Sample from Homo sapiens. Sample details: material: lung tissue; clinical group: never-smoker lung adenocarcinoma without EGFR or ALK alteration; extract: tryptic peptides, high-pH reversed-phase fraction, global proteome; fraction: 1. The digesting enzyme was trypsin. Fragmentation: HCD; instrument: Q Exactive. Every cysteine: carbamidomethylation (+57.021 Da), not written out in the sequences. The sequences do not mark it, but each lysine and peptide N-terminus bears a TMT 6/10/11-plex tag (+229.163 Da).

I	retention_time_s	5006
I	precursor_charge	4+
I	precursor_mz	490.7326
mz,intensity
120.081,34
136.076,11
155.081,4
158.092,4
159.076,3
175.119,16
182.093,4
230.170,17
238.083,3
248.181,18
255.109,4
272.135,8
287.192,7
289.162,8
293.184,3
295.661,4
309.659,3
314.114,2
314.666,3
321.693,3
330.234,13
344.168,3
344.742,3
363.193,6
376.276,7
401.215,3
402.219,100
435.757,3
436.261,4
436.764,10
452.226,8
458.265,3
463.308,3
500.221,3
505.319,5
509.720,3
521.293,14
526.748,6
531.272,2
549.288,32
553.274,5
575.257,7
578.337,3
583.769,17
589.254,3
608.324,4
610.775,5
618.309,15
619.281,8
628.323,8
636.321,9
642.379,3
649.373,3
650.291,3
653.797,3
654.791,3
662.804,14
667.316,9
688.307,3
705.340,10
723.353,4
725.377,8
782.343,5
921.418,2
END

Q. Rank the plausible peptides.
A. GDFSSANNRDNTYNR (near certain)

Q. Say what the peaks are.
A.
ion	m/z
immonium F	120.081
immonium Y	136.076
y1-NH3	158.092
SA internal	159.076
y1	175.119
whole tag	230.170
y2-NH3	272.135
b1	287.192
y2	289.162
b2	402.219
y3	452.226
NNRD internal	500.221
a3	521.293
y8²⁺	526.748
b3-H2O	531.272
b3	549.288
y4	553.274
y9-NH3²⁺	575.257
y9²⁺	583.769
a4	608.324
y10-NH3²⁺	610.775
b4-H2O	618.309
y10²⁺	619.281
b4	636.321
y5-NH3	650.291
y11-H2O²⁺	653.797
y11²⁺	662.804
y5	667.316
b5-H2O	705.340
b5	723.353
y6	782.343
y7-NH3	921.418

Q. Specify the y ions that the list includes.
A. y1, y2, y3, y4, y5, y6, y8, y9, y10 and y11.